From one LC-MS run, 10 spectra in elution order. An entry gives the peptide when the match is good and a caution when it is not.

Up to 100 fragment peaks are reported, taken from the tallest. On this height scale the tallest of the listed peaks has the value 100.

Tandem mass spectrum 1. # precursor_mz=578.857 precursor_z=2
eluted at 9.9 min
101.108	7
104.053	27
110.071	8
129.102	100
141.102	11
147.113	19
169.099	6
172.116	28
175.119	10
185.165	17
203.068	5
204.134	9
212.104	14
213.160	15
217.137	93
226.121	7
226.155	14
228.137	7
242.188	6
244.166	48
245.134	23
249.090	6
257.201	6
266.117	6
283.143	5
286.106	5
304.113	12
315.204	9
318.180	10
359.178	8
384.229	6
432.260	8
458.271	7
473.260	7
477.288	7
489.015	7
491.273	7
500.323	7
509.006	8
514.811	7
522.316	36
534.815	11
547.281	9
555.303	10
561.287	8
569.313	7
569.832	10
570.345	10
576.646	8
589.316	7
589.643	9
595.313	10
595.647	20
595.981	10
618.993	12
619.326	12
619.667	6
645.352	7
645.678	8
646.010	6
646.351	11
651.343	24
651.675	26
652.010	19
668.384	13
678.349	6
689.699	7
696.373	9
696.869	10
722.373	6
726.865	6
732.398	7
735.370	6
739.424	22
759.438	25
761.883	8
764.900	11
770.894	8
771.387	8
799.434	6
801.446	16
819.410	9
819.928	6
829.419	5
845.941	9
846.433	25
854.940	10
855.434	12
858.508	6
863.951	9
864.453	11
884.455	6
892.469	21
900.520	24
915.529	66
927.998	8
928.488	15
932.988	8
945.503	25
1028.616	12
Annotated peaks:
101.11 → a1
129.10 → y1-H2O
147.11 → y1
204.13 → y2
257.20 → b2
318.18 → y3
477.29 → b9²⁺
514.81 → y10²⁺
570.35 → p-NH3²⁺
801.45 → y8
900.52 → y9
1028.62 → y10
Proposed sequence: KKVADALINGK - 90%
Probably co-isolated: MINPAGPTHGHEIRPSDGKAPK, charge 4, m/z 578.30; its peaks: y2 244.17, b2 245.13, y3 315.20, b3 359.18, y5 500.32, y8 799.43

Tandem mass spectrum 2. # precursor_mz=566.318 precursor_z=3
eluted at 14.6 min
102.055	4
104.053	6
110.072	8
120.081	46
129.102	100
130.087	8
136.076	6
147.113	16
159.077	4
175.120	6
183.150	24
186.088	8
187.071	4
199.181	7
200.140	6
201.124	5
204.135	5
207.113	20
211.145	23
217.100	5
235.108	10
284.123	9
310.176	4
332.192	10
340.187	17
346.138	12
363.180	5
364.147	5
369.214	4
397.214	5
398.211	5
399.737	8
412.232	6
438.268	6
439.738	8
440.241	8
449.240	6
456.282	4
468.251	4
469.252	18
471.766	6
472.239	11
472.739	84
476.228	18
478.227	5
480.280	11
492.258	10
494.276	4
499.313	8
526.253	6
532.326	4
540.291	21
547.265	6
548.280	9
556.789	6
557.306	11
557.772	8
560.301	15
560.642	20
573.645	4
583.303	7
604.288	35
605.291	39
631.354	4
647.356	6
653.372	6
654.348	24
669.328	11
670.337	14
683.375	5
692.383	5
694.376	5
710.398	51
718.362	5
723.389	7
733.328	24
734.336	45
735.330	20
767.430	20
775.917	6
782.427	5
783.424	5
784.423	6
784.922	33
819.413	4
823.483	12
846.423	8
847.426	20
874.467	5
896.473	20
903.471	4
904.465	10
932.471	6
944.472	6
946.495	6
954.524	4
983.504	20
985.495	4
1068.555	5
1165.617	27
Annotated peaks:
104.05 → immonium M
110.07 → immonium H
120.08 → immonium F
129.10 → y1-H2O
130.09 → y1-NH3
147.11 → y1
186.09 → int GAG
204.14 → y2
332.19 → y4
469.25 → y5
494.28 → b9²⁺
532.33 → b5
540.29 → y6
560.30 → p-H2O³⁺
560.64 → p-NH3³⁺
583.30 → y12²⁺
647.36 → y13²⁺
653.37 → y7
683.38 → b13²⁺
710.40 → y8
775.92 → b16²⁺
784.92 → y16²⁺
823.48 → y9
874.47 → b8
954.52 → y10
1068.56 → y11
1165.62 → y12
Proposed sequence: KFGAKPNMIGLAHGAGK - 99%
Probably co-isolated: ADPLEGAPM[Oxidation]GR, charge 2, m/z 565.27; its peaks: y1 175.12, b2 187.07, b3 284.12, y4 476.23, b5 526.25, y5 547.27, y6 604.29, y7 733.33

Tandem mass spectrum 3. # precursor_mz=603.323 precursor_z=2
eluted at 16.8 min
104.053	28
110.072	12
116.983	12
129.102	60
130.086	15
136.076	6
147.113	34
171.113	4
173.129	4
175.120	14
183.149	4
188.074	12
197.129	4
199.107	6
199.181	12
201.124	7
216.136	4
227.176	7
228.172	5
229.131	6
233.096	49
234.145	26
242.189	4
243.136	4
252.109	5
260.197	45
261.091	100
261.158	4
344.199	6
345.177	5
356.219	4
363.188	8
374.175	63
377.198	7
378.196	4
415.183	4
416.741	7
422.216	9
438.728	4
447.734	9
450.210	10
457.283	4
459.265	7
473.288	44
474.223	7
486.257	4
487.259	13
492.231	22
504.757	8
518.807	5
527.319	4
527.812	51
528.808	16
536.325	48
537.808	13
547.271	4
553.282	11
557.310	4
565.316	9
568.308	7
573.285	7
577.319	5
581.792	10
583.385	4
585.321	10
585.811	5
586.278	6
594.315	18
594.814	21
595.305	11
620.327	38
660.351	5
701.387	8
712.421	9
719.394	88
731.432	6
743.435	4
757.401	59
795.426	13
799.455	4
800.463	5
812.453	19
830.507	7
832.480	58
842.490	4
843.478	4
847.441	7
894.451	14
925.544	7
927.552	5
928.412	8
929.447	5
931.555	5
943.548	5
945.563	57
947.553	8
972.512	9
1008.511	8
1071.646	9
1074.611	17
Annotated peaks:
104.05 → immonium M
129.10 → y1-H2O
130.09 → y1-NH3
147.11 → y1
199.18 → int LI-CO
216.14 → y2-H2O
227.18 → int LI
228.17 → int VK
233.10 → a2
234.15 → y2
243.14 → int EL
261.09 → b2
345.18 → y3-H2O
356.22 → int ELI
363.19 → y3
374.18 → b3
416.74 → y7²⁺
459.27 → a4
473.29 → y8²⁺
474.22 → y4-H2O
486.26 → int VKEE
487.26 → b4
492.23 → y4
537.81 → y9²⁺
594.81 → p-NH3²⁺
620.33 → y5
701.39 → y6-H2O
719.39 → y6
832.48 → y7
927.55 → y8-H2O
945.56 → y8
972.51 → b8
1074.61 → y9
Proposed sequence: MELIVKEESK - 90%

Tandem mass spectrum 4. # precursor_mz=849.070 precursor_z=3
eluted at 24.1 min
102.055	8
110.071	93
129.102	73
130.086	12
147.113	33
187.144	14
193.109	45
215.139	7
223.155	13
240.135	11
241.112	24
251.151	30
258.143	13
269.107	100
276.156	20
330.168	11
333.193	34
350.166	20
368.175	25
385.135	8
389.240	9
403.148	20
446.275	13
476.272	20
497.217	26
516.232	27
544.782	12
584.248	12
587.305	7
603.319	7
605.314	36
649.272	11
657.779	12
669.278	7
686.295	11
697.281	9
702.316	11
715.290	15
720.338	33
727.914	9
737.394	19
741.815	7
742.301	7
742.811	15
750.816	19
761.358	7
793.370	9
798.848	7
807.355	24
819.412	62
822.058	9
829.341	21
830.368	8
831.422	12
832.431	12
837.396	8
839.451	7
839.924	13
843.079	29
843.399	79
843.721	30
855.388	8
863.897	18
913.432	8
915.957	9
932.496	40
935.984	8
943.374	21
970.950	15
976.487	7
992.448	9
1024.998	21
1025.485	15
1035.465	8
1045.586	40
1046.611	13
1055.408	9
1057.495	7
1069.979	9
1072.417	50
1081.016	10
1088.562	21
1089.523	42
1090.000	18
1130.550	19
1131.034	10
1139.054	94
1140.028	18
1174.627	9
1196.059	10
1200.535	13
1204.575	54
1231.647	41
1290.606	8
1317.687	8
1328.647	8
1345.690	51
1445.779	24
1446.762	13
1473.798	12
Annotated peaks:
102.06 → immonium E
110.07 → immonium H
129.10 → y1-H2O
130.09 → y1-NH3
147.11 → y1
241.11 → a2
258.14 → y2-H2O
269.11 → b2
276.16 → y2
330.17 → int ESL
350.17 → b3-H2O
368.18 → b3
389.24 → y3
476.27 → y4
497.22 → b4
584.25 → b5
587.31 → y5-H2O
605.31 → y5
649.27 → b11-NH3²⁺
657.78 → b11²⁺
686.30 → b12²⁺
697.28 → b6-H2O
715.29 → b6
720.34 → y6
737.39 → y13²⁺
741.82 → b13-H2O²⁺
742.30 → b13-NH3²⁺
750.82 → b13²⁺
798.85 → b14-NH3²⁺
807.36 → b14²⁺
819.41 → y7
829.34 → b7
843.08 → p-H2O³⁺
843.40 → p-NH3³⁺
855.39 → b15-NH3²⁺
863.90 → b15²⁺
913.43 → b16²⁺
915.96 → y16²⁺
932.50 → y8
943.37 → b8
970.95 → b17²⁺
1025.00 → y18²⁺
1035.47 → b18²⁺
1045.59 → y9
1055.41 → b9-NH3
1069.98 → b19-H2O²⁺
1072.42 → b9
1081.02 → y19-NH3²⁺
1089.52 → y19²⁺
1130.55 → y20-NH3²⁺
1139.05 → y20²⁺
1174.63 → y10
1196.06 → y21-NH3²⁺
1200.54 → b10
1204.58 → y21²⁺
1231.65 → y11
1328.65 → y12-NH3
1345.69 → y12
1473.80 → y13
Proposed sequence: HMVESMNNEKNGELIVDESLEK - 99%

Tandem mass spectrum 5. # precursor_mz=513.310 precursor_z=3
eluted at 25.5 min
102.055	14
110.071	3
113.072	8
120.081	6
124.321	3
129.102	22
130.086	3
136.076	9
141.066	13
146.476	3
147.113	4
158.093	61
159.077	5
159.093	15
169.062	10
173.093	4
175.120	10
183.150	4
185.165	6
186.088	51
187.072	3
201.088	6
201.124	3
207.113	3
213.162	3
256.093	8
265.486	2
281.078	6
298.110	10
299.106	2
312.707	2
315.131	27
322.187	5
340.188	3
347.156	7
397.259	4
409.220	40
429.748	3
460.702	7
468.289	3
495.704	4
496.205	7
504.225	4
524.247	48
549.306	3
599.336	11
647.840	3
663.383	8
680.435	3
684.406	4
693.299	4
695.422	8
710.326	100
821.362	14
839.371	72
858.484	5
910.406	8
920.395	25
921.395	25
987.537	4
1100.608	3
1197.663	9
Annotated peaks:
102.06 → immonium E
110.07 → immonium H
129.10 → y1-H2O
130.09 → y1-NH3
136.08 → immonium Y
147.11 → y1
185.17 → a2
213.16 → b2
397.26 → y3
429.75 → y7²⁺
599.34 → y10²⁺
663.38 → y11²⁺
680.44 → b6
695.42 → y6
858.48 → y7
987.54 → y8
1100.61 → y9
1197.66 → y10
Proposed sequence: IVKPLEYGLQHLK - 45%; else LVKPLEYGLQHLK - 45%
Probably co-isolated: NAEWDSFR, charge 2, m/z 512.73; its peaks: y1 175.12, b2 186.09, b3 315.13, y2 322.19, y3 409.22, y4 524.25, y5 710.33, y6 839.37, y7 910.41

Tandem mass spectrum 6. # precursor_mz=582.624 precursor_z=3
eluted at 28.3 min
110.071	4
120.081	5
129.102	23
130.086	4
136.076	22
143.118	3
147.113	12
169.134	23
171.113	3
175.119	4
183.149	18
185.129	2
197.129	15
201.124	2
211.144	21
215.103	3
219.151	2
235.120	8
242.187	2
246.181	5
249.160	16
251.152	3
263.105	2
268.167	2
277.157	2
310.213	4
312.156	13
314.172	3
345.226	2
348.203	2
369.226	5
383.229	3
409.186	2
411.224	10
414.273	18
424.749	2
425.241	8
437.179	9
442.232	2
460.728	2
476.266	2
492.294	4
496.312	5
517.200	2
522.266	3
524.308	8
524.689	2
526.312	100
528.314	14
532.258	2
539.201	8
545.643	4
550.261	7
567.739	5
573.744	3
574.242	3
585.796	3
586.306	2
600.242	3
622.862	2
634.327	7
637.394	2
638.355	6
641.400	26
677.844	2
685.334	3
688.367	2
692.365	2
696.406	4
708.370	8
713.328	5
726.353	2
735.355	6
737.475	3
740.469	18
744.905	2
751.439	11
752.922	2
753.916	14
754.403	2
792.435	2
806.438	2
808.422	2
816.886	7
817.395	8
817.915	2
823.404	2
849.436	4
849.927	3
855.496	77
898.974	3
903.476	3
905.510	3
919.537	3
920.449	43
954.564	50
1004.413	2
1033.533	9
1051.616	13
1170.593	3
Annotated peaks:
110.07 → immonium H
120.08 → immonium F
136.08 → immonium Y
175.12 → y1
249.16 → a2
277.16 → b2
460.73 → y8²⁺
492.29 → y4
585.80 → y10²⁺
634.33 → y11²⁺
677.84 → y12²⁺
685.33 → a6
708.37 → y6
713.33 → b6
726.35 → y13-H2O²⁺
735.36 → y13²⁺
816.89 → y14²⁺
817.40 → y14²⁺ isotope
823.40 → y7
920.45 → y8
1033.53 → y9
1170.59 → y10
Proposed sequence: LYDSPHLPDSEAVFR - 99%
Probably co-isolated: LPVDVLNPAVK, charge 2, m/z 582.86; its peaks: y1 147.11, b2 211.14, y2 246.18, b3 310.21, y4 414.27, b4 425.24, b5 524.31, y5 528.31, b6 637.39, y6 641.40, y7 740.47, b7 751.44, y8 855.50, y9 954.56, y10 1051.62

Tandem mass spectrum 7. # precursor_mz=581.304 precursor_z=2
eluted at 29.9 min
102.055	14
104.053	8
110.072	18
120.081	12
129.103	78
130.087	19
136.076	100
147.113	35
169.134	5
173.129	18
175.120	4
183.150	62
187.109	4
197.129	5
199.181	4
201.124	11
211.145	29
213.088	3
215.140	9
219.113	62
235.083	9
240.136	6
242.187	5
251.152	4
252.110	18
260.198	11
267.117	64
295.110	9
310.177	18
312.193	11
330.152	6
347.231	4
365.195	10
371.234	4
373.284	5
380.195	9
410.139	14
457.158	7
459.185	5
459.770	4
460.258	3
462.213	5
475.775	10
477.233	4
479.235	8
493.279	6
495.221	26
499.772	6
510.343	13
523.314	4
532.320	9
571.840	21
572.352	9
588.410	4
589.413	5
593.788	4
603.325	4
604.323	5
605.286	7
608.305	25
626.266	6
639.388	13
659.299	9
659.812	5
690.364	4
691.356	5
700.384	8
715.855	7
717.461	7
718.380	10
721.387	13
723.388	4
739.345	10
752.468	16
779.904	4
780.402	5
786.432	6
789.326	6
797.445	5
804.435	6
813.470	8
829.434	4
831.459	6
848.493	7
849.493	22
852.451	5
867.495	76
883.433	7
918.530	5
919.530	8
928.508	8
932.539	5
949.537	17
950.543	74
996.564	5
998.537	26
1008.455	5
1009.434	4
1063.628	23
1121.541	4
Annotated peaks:
102.06 → immonium E
104.05 → immonium M
110.07 → immonium H
129.10 → y1-H2O
130.09 → y1-NH3
136.08 → immonium Y
147.11 → y1
242.19 → y2-H2O
260.20 → y2
267.12 → a2
295.11 → b2
373.28 → y3
380.20 → int IEH
410.14 → b3
493.28 → int IEHI
495.22 → int DIEH
499.77 → y8²⁺
510.34 → y4
639.39 → y5
752.47 → y6
789.33 → b6
849.49 → y7-H2O
867.50 → y7
998.54 → y8
Proposed sequence: YMDIEHILK - 99%

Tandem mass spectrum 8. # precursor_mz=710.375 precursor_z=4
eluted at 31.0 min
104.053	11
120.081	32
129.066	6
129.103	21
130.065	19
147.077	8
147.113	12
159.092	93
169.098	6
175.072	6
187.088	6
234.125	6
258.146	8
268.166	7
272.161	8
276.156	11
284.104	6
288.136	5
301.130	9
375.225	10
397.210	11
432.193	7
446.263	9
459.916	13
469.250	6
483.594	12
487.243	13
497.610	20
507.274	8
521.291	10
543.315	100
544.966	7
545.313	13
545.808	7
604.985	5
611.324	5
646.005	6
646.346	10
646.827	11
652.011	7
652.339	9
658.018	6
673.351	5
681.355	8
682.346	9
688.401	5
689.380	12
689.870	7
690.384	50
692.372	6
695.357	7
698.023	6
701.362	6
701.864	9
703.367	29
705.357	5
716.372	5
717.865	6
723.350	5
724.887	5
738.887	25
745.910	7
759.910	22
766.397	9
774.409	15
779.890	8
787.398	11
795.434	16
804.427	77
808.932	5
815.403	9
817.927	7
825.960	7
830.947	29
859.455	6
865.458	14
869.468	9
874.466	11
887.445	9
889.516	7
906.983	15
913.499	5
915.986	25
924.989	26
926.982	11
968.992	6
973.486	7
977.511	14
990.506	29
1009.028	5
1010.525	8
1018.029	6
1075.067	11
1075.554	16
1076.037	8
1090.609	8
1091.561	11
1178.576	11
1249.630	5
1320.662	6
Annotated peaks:
104.05 → immonium M
120.08 → immonium F
129.10 → y1-H2O
147.11 → y1
159.09 → immonium W
169.10 → int PA
258.15 → y2-H2O
268.17 → int PAV
272.16 → y5²⁺
276.16 → y2
288.14 → int TW
301.13 → int WN
375.23 → y3
397.21 → int PAVE
432.19 → b4
446.26 → y4
469.25 → b12³⁺
487.24 → y8-NH3²⁺
543.32 → y5
646.83 → b11²⁺
673.35 → y6-NH3
690.38 → y6
703.37 → b12²⁺
759.91 → b13²⁺
787.40 → y7-NH3
795.43 → b14²⁺
804.43 → y7
830.95 → b15²⁺
865.46 → b16-H2O²⁺
874.47 → b16²⁺
887.45 → b8
915.99 → b17-H2O²⁺
924.99 → b17²⁺
973.49 → y8-NH3
990.51 → y8
1009.03 → b18-H2O²⁺
1018.03 → b18²⁺
1091.56 → y9
1249.63 → y11
1320.66 → y12
Proposed sequence: MGKDGRIEKYNIIAASTWNFPAVEK - 98%

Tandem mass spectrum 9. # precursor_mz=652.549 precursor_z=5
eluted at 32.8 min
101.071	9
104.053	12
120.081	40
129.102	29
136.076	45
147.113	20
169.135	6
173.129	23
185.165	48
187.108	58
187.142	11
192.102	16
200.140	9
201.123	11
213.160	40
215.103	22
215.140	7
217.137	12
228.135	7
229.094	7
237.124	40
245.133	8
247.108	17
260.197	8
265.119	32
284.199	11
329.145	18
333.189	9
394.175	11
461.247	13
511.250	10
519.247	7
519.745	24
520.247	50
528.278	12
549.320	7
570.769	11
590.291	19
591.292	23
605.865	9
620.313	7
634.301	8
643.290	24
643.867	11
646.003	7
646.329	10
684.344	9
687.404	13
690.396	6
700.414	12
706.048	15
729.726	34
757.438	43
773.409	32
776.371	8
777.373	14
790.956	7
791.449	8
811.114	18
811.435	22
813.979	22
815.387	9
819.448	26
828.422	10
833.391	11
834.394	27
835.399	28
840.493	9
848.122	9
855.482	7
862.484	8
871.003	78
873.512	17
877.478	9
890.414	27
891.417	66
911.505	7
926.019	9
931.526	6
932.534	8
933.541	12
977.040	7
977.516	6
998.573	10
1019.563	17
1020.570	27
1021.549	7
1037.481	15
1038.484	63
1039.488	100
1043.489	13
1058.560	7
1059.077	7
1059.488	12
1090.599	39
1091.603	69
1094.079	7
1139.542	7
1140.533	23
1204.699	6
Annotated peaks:
101.07 → immonium Q
104.05 → immonium M
129.10 → y1-H2O
136.08 → immonium Y
147.11 → y1
173.13 → a2
201.12 → b2
511.25 → b5-NH3
528.28 → b5
549.32 → y10²⁺
605.87 → y11²⁺
706.05 → y19³⁺
729.73 → y20³⁺
773.41 → y21³⁺
790.96 → y15²⁺
828.42 → b8
840.49 → y7
877.48 → y24³⁺
977.04 → y18²⁺
998.57 → y9
1058.56 → y19²⁺
1094.08 → y20²⁺
Proposed sequence: SLNNVTAQLMAYDEKGDVVLVSAHSKELVK - 90%
Probably co-isolated: VLASIEETLSIK, charge 2, m/z 651.88; its peaks: b2 213.16, y2 260.20, b3 284.20, y7 819.45, y8 932.53, y9 1019.56, y10 1090.60

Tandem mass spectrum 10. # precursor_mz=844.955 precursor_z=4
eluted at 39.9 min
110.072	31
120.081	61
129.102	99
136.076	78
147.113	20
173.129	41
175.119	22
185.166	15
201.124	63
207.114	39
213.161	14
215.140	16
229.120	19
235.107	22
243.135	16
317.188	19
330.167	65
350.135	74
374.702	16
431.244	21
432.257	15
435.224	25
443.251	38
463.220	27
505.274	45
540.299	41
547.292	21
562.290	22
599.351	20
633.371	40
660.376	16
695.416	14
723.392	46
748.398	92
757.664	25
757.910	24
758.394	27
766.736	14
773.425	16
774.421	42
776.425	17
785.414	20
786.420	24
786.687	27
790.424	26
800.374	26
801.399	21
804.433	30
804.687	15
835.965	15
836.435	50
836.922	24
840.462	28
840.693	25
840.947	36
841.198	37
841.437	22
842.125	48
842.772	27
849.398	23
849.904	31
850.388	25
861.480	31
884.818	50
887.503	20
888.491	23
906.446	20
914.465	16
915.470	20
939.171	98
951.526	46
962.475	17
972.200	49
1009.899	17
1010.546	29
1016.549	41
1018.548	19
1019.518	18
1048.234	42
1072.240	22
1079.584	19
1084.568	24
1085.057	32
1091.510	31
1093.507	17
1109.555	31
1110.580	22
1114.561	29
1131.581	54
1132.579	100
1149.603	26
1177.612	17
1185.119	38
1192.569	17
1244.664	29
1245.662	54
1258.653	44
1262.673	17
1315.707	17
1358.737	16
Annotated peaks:
110.07 → immonium H
120.08 → immonium F
136.08 → immonium Y
175.12 → y1
185.17 → int LV-CO
207.11 → a2
213.16 → int LV
229.12 → int DL
235.11 → b2
317.19 → y5²⁺
350.14 → b3
374.70 → y6²⁺
431.24 → y7²⁺
435.22 → a4
463.22 → b4
505.27 → y4
540.30 → y9²⁺
562.29 → b5
633.37 → y5
723.39 → y18³⁺
748.40 → y6
757.66 → y25⁴⁺
757.91 → y25⁴⁺ isotope
766.74 → b19³⁺
785.41 → y19³⁺
786.42 → y26⁴⁺
790.42 → b20³⁺
836.44 → b7-NH3
840.69 → p-NH3⁴⁺
840.95 → p-NH3⁴⁺ isotope
841.20 → p-NH3⁴⁺ 2nd isotope
842.13 → y21³⁺
861.48 → y7
884.82 → y22³⁺
915.47 → b23³⁺
939.17 → y23³⁺
951.53 → y16²⁺
972.20 → y24³⁺
1009.90 → y25³⁺
1048.23 → y26³⁺
1079.58 → y9
1084.57 → y18²⁺
1149.60 → b19²⁺
1177.61 → y19²⁺
1185.12 → b20²⁺
1258.65 → b21²⁺
1262.67 → y21²⁺
Proposed sequence: YADLVYKGLWHEPLRLDLDAFIDKTQTR - 99%
Probably co-isolated: SLELIDELNINGTVR, charge 2, m/z 843.46; its peaks: b2 201.12, b3 330.17, y4 432.26, b4 443.25, y7 773.43

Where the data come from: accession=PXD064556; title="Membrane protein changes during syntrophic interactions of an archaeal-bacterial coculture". The study covers Nitratidesulfovibrio vulgaris str. Hildenborough and Methanococcus maripaludis S2. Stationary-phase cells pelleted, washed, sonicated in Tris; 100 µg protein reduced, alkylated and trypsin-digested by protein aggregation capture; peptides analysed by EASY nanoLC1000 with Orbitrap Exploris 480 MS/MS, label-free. Conditions of this sample: treatment: monoculture; material: whole cells; medium: CCMA medium, anaerobic, 37 °C; time: stationary phase. For digestion, trypsin was used. The instrument in this experiment was Orbitrap Exploris 480; ions were fragmented by HCD.